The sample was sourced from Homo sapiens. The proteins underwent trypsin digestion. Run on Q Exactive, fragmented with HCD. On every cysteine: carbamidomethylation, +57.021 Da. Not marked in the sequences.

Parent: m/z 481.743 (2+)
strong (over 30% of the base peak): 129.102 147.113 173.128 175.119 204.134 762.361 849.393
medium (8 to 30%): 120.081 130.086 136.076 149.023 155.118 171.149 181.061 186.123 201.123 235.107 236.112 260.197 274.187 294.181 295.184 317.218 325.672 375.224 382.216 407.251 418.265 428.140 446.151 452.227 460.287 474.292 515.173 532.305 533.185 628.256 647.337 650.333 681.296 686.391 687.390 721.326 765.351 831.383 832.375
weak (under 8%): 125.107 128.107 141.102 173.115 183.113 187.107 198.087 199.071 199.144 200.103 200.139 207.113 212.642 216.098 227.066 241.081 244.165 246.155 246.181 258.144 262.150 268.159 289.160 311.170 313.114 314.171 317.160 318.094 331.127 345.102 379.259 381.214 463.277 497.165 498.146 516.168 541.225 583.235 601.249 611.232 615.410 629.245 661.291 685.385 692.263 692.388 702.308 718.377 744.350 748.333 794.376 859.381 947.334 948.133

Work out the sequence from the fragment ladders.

Since the precursor at m/z 481.743 has charge 2+, its neutral mass is 961.471 Da.

Reading the y ions from the C-terminus, with water plus a proton (19.018) as the start:
y1 147.113: +128.095 = K
y2 204.134: +57.021 = G
y3 317.218: +113.084 = L/I
y4 418.265: +101.047 = T
y5 532.305: +114.040 = N
y6 647.337: +115.032 = D
y7 762.361: +115.024 = D
y8 849.393: +87.032 = S
From the final y ion to the full peptide (MH+): 113.09 = L/I

The assignment is LSDDNTIGK, and calculation gives its mass as 961.472 Da. The masses do not tell L from I, so that choice is not read from the ladders.

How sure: 0.99
Labelled peaks: y(1)-H2O 129.102, y(1)-NH3 130.086, y(1) 147.113, a(2) 173.128, b(2)-H2O 183.113, y(2)-H2O 186.123, y(2)-NH3 187.107, b(2) 201.123, y(2) 204.134, y(5)-NH3^2 258.144, internal DNT-H2O 313.114, y(3) 317.218, internal SDD 318.094, internal DNT 331.127, internal DDN 345.102, y(4) 418.265, internal DDNT 446.151, y(5) 532.305, b(6)-H2O 628.256, b(6)-NH3 629.245, y(6) 647.337, y(7)-H2O 744.350, y(7) 762.361, y(8)-H2O 831.383, y(8) 849.393